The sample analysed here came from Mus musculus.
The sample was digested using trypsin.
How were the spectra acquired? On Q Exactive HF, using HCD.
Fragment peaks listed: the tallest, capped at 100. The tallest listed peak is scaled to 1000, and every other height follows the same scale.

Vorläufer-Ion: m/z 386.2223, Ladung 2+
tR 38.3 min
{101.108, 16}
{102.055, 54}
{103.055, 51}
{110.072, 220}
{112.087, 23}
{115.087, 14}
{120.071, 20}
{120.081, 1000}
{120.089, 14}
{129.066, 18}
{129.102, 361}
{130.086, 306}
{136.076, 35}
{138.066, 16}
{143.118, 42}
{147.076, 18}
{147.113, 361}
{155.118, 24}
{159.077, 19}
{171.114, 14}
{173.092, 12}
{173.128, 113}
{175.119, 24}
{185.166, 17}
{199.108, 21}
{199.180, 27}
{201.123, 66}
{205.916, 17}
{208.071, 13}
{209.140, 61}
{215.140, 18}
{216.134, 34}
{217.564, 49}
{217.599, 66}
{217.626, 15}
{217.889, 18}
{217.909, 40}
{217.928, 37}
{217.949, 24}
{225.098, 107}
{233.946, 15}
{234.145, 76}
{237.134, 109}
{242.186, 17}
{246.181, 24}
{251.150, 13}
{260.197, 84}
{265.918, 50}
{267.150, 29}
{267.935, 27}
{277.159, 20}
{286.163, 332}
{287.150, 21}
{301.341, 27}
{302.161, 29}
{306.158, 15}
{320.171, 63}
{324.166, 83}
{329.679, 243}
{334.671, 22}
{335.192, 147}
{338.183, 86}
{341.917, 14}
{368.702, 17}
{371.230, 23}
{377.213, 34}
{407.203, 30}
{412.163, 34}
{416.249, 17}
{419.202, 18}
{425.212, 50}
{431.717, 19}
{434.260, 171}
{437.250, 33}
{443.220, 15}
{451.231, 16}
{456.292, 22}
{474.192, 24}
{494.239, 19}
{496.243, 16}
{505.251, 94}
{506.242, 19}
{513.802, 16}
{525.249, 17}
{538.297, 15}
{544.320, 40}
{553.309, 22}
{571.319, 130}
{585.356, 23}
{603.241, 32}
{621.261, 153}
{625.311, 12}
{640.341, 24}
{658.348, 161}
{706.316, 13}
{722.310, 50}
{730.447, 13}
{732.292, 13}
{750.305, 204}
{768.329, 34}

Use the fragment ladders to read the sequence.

For precursor m/z 386.2223 and charge 2+: neutral mass 770.430 Da.

We read the y series from the C-terminus, starting from water plus a proton (19.018):
y1 147.113: +128.095 = K
y2 234.145: +87.032 = S
y3 335.192: +101.047 = T
y4 434.260: +99.068 = V
y5 571.319: +137.059 = H
y6 658.348: +87.029 = S
Step from the final y ion to the whole peptide (MH+): 113.09 = L/I

b ions in order from the N-terminus, measured from a proton (1.007):
b2 201.123: +200.116 = perhaps L/I + S, or T + V (order unknown)
b3 338.183: +137.060 = H
b4 437.250: +99.067 = V
b5 538.297: +101.047 = T
Going from the last b ion to the whole peptide (MH+ minus water): 215.13 = perhaps K + S (order unknown)

The matching sequence is LSHVTSK, which has a calculated mass of 770.429 Da. Caveat: nothing in these steps tells L from I.

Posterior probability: 99%
Interpreted peaks: 129.102 y1-H2O, 147.113 y1, 286.163 y5^2, 130.086 y1-NH3, 329.679 y6^2, 110.072 imm. H, 434.260 y4, 658.348 y6, 335.192 y3, 571.319 y5, 173.128 a2, 237.134 int(HV), 225.098 int(SH), 338.183 b3, 324.166 int(SHV), 234.145 y2, 201.123 b2, 320.171 b3-H2O, 209.140 int(HV-CO), 425.212 int(SHVT), 216.134 y2-H2O, 377.213 p-H2O^2, 437.250 b4, 640.341 y6-H2O, 553.309 y5-H2O, 277.159 y5-H2O^2, 416.249 y4-H2O, 101.108 imm. K, 538.297 b5, 306.158 int(SHV-H2O)